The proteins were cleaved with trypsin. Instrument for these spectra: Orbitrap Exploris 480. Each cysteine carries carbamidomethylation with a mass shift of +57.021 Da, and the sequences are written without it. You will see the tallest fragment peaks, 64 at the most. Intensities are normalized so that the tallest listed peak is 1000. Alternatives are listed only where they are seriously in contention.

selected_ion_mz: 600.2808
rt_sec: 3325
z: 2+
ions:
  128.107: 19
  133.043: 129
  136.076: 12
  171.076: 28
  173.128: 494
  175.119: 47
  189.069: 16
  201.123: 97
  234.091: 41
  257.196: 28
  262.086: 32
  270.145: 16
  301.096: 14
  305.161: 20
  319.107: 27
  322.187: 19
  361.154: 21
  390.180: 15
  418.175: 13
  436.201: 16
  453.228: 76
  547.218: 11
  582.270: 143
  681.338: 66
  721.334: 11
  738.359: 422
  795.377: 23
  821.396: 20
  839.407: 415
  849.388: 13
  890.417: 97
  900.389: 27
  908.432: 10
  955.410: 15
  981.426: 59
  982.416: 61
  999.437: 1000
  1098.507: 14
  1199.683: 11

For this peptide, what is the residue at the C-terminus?
R, arginine.

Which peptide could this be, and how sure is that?
TVCTGVEMFR (99%)

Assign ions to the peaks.
175.119 → y1
322.187 → y2
453.228 → y3
582.270 → y4
681.338 → y5
738.359 → y6
839.407 → y7
999.437 → y8
1098.507 → y9
201.123 → b2
361.154 → b3
305.161 → y2-NH3
436.201 → y3-NH3
721.334 → y6-NH3
821.396 → y7-H2O
981.426 → y8-H2O
982.416 → y8-NH3
173.128 → a2
234.091 → int. CT-CO
262.086 → int. CT
301.096 → int. CTG-H2O
319.107 → int. CTG
418.175 → int. VCTG
133.043 → immonium C(cam)

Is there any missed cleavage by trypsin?
No missed cleavages.